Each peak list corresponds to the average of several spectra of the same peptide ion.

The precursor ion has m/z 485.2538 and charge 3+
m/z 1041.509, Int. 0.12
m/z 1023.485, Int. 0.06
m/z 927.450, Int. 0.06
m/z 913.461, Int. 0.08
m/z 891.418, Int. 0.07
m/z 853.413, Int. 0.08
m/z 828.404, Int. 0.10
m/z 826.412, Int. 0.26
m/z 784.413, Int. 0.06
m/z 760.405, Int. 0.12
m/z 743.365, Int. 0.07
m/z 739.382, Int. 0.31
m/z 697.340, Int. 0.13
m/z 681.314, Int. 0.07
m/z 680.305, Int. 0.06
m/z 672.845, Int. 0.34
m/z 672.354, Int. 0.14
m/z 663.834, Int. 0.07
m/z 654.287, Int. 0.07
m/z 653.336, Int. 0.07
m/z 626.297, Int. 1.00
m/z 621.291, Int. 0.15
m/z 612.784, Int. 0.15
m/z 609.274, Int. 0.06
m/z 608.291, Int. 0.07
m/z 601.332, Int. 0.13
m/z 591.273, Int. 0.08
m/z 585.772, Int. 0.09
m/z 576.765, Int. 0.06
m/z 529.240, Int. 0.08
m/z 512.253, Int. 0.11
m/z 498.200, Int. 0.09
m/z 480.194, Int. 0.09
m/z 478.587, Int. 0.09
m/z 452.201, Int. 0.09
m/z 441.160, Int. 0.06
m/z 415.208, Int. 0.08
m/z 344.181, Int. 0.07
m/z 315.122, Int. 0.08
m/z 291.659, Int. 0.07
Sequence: LVAENTSLPNMHK
P(correct): 99%
Runners-up: none
Theoretical neutral mass: 1452.7395 Da
Explained intensity: 58%
Backbone bonds with an ion: 9 of 12
Order not fixed by the main ion series: L1-V2, M11-K13
Fragment assignments: [(626.30, "y5+"), (739.38, "y6+"), (826.41, "y7+"), (612.78, "y11-NH3++"), (621.29, "y11++"), (697.34, "b7-H2O+"), (1041.51, "y9+"), (512.25, "y9-H2O++"), (585.77, "y10++"), (480.19, "int. PNMH"), (315.12, "int. AEN"), (415.21, "y3+"), (529.24, "y4+"), (927.45, "y8+"), (576.77, "y10-H2O++"), (609.27, "y5-NH3+"), (1023.49, "y9-H2O+")]

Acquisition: Sample organism: Zea mays. Acquired with CID fragmentation.